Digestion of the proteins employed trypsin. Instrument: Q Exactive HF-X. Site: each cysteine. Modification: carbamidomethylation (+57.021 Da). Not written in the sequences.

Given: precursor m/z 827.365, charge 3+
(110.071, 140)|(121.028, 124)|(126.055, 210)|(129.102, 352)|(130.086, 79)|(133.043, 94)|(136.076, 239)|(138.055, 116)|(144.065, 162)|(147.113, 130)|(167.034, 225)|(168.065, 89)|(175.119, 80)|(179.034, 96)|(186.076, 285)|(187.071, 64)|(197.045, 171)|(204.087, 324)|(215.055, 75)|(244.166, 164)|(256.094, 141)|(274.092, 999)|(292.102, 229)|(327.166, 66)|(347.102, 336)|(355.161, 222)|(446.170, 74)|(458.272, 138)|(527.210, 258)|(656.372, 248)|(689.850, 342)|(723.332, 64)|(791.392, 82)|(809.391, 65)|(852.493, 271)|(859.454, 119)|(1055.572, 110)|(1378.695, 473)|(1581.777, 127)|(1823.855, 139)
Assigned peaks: {"y1 +R": 175.12, "y4 +PVS": 458.27, "y6 +PT": 656.37, "y8 +PV": 852.49, "y13": 1378.70, "y13++": 689.85, "b2 +GE": 187.07, "b3 +C": 347.10, "b4 +V": 446.17, "HexNAc fragment oxonium": 138.06, "HexNAc fragment oxonium": 144.07, "HexNAc-2H2O oxonium": 168.07, "HexNAc-H2O oxonium": 186.08, "HexNAc oxonium": 204.09, "NeuAc-H2O oxonium": 274.09, "NeuAc oxonium": 292.10, "Y0": 1823.86, "int(PGEQD)": 527.21, "imm(C(cam))": 133.04}
Match: GECVPGEQDPVPTPVSR with O-linked sugar of composition HexNAc1Hex1NeuAc1 (+656.228 Da) (unlocalised)
Conf.: 90%
Precursor neutral mass: 2479.073 Da